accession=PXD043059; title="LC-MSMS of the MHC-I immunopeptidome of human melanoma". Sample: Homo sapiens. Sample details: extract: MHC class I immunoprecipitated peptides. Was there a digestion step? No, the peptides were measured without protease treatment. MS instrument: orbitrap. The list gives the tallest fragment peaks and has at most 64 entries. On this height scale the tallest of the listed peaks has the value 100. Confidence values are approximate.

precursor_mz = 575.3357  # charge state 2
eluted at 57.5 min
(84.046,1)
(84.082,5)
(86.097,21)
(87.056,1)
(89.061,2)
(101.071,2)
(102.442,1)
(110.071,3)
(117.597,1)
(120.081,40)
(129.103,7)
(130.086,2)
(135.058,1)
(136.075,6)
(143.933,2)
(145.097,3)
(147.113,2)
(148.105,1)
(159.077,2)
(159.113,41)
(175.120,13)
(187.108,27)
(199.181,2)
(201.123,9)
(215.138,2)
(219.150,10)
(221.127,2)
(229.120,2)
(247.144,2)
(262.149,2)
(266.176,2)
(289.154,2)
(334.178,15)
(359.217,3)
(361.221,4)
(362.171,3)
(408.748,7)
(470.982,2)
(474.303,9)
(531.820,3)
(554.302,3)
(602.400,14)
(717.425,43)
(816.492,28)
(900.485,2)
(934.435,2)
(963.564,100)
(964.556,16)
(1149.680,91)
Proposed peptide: SVFVDKLVSR, probability 99%
Theoretical neutral mass: 1148.6554 Da; Precursor error: +1.3 ppm; Share of listed intensity explained: 69%; Backbone bonds with an ion: 9 of 9; Protein match: Transmembrane protein 131 (TMEM131, Q92545); Residues: 875-884; Measured neutral mass: 1148.657 Da; Order taken from the database: none
Matched peaks: 963.564 (y8+), 717.425 (y6+), 159.113 (a2+), 120.081 (immonium F), 816.492 (y7+), 187.108 (b2+), 86.097 (immonium L/I), 334.178 (b3+), 602.400 (y5+), 175.120 (y1+), 219.150 (int. VF-CO), 474.303 (y4+), 408.748 (y7++), 84.082 (immonium K-NH3), 361.221 (y3+), 359.217 (y6++), 531.820 (y9++), 362.171 (int. FVD), 247.144 (int. VF), 262.149 (y2+)